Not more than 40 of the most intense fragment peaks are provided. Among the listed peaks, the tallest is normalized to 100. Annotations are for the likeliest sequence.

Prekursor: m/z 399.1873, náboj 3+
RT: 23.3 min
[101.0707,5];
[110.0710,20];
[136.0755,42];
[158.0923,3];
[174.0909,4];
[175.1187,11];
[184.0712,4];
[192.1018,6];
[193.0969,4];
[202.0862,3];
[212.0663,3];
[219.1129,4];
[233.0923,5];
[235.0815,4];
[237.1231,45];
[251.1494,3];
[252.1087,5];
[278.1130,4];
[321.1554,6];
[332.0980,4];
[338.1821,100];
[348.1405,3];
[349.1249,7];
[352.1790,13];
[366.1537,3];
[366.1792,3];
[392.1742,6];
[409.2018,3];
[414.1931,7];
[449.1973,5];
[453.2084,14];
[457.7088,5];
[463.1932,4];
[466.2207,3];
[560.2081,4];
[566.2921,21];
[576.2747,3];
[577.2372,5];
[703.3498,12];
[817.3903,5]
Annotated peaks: y1 at 175.1187; y2 at 338.1821; y3 at 453.2084; y4 at 566.2921; y5 at 703.3498; y5^2 at 352.1790; y6 at 817.3903; y6^2 at 409.2018; y7^2 at 466.2207; y1-NH3 at 158.0923; y2-NH3 at 321.1554; y7-NH3^2 at 457.7088; a2 at 237.1231; internal HL at 251.1494; internal NH at 252.1087; internal YN at 278.1130; internal NNH at 366.1537; internal HLD at 366.1792; imm(H) at 110.0710; imm(Y) at 136.0755
Peptide call: TYNNHLDYR [very strong, 99%]
Chemical formula: C52H74N16O17
Calculated monoisotopic mass: 1194.5418 Da
Precursor mass error: -1.4 ppm
Precursor neutral mass: 1194.540 Da
Order taken from the database: T1-Y2

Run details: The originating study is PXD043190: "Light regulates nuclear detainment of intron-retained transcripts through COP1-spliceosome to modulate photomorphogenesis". Biological source: Arabidopsis thaliana. Immunoprecipitation of tagged DCS proteins, on-bead Lys-C/trypsin digestion, StageTip cleanup; Easy-nLC 1200 with a 35 cm C18 column, 75 min gradient; Orbitrap Eclipse DDA with HCD fragmentation and ion-trap MS2. Conditions of this sample: genotype: DCS1 overexpression (YFP tag); treatment: immunoprecipitation bait DCS1 (YFP tag). For digestion, trypsin was used. Fragmented using HCD.